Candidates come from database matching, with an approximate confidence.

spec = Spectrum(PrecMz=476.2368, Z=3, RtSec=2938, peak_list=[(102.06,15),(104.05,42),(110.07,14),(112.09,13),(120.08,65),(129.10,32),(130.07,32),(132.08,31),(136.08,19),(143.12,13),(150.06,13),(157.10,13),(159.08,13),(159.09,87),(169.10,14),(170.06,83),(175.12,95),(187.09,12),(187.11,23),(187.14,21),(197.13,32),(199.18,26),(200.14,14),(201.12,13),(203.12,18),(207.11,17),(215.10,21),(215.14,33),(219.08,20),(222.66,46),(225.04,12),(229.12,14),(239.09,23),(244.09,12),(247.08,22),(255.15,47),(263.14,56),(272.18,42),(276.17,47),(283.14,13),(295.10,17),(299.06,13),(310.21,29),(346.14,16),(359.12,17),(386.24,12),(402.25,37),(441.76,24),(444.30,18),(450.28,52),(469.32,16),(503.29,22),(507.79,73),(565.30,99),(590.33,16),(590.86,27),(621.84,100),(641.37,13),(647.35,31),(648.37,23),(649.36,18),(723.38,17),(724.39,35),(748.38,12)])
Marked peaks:
175.12,y1
402.25,y4
503.29,y5
590.33,y6
647.35,y7
748.38,y8
215.10,b2
346.14,b3
187.11,a2
104.05,imm. M
112.09,imm. R-NH3
120.08,imm. F
Call: VDMVSFTGSTGIGR, firm
Mods: none
Species: Frankia alni
Measured neutral mass: 1425.689 Da

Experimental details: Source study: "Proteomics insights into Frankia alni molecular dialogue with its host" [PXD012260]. The sample under study is from Frankia alni ACN14a. Sample details: strain: ACN14a. Proteins were proteolysed with trypsin. Mass spectrometer used: Q Exactive.